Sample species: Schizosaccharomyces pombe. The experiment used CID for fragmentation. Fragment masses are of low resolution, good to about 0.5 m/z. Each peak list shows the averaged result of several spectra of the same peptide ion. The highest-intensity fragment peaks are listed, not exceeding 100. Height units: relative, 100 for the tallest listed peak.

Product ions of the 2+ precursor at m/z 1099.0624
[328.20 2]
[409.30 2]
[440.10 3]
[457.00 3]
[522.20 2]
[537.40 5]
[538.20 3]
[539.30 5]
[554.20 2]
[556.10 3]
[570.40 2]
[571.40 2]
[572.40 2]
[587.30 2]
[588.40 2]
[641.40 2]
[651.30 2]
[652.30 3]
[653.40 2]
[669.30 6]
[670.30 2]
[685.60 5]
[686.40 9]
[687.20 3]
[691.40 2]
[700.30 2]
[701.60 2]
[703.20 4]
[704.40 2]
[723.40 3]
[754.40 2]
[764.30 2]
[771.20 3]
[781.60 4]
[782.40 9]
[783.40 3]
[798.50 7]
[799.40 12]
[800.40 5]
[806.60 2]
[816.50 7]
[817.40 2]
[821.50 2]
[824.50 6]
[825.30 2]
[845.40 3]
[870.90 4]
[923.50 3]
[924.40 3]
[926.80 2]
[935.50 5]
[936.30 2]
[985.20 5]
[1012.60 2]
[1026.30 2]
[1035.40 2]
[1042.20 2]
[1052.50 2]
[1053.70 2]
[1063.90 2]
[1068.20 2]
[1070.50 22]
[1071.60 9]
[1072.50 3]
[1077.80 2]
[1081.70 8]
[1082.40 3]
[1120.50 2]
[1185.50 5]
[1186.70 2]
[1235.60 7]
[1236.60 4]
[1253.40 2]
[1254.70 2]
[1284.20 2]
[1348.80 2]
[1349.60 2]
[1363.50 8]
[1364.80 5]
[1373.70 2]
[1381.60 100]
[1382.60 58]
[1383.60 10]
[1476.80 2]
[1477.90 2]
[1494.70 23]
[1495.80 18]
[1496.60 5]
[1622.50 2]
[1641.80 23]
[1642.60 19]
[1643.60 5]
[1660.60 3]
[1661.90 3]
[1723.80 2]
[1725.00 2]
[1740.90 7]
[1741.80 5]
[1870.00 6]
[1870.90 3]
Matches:
* NNVEVFLPVDFVTADKFDK - almost certain
Chemical formula: C102H153N23O31 | Theoretical neutral mass: 2196.1103 Da | Intensity explained: 65% | Cleavages seen: 12 of 18 | From protein: Phosphoglycerate kinase (pgk1, O60101) | Location: 273-291 | Species: Schizosaccharomyces pombe | Order not shown by the fragments: N1-V3, P8-V9, K16-K19
Ions assigned:
537.40,y4
652.30,y5
723.40,y6
824.50,y7
923.50,y8
1070.50,y9
1185.50,y10
1381.60,y12
1494.70,y13
1641.80,y14
821.50,y14²⁺
1740.90,y15
870.90,y15²⁺
1870.00,y16
935.50,y16²⁺
556.10,b5
703.20,b6
816.50,b7
1373.70,b12
1052.50,y9-H2O
1476.80,y13-H2O
1723.80,y15-NH3
440.10,b4-NH3
539.30,b5-NH3
686.40,b6-NH3
798.50,b7-H2O
799.40,b7-NH3
653.40,y5 13C
800.40,b7-NH3 13C
817.40,b7 13C
1071.60,y9 13C
1186.70,y10 13C
1382.60,y12 13C
1477.90,y13-H2O 13C
1495.80,y13 13C
1725.00,y15-NH3 13C
1741.80,y15 13C
1870.90,y16 13C